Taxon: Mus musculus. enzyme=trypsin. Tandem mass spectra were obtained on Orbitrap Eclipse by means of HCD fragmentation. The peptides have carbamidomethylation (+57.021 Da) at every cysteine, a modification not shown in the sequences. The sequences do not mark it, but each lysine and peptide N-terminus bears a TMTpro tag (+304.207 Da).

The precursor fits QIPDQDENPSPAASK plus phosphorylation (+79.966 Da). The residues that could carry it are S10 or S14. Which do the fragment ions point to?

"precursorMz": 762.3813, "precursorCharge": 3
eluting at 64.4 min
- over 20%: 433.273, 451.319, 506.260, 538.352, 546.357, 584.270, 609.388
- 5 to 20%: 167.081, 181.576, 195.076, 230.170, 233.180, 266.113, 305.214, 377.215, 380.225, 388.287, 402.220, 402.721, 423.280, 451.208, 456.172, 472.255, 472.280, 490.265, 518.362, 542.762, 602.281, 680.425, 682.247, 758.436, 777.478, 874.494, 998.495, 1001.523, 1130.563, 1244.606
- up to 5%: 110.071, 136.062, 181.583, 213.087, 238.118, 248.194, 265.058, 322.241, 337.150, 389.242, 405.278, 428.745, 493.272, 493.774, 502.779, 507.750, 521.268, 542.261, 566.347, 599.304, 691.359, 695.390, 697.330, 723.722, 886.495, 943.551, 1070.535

The residue carrying it is S10: QIPDQDENPS[Phospho]PAASK. What is seen for y2 at 538.352, y3 at 609.388 and y4 at 680.425 fits S10 and does not fit S14.

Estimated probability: 0.99
Marked peaks: 546.357 b2, 433.273 b1, 538.352 y2, 451.319 y1, 609.388 y3, 1244.606 b8, 680.425 y4, 777.478 y5, 305.214 cleaved tag, 758.436 b4, 518.362 a2, 1001.523 b6, 456.172 int. PDQD, 472.280 y7-H3PO4^2+, 1130.563 b7, 943.551 y7-H3PO4, 389.242 y5^2+, 886.495 b5, 405.278 a1, 521.268 y7^2+